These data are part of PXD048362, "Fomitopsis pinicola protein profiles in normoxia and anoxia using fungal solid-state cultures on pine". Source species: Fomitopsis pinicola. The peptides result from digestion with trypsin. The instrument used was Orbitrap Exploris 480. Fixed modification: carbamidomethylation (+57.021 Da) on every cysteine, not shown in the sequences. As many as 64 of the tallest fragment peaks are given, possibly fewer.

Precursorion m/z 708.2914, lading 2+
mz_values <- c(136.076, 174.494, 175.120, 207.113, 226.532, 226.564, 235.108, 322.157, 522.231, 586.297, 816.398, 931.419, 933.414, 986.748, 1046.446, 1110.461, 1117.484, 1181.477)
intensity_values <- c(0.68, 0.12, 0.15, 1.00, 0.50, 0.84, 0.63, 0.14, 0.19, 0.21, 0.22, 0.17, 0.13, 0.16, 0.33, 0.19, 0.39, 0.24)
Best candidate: AYADDTEQAEM[Oxidation]R, good, 90%
Modified residues: oxidation on M11
Chemical formula: C56H86N16O25S
Calculated mass: 1414.5671 Da
Error: +0.8 ppm
Peak annotations: y1 = 175.12, y2 = 322.16, y4 = 522.23, y10 = 1181.48, b2 = 235.11, y5-64 = 586.30, y8-64 = 931.42, y9-64 = 1046.45, y10-64 = 1117.48, a2 = 207.11, Imm-Y = 136.08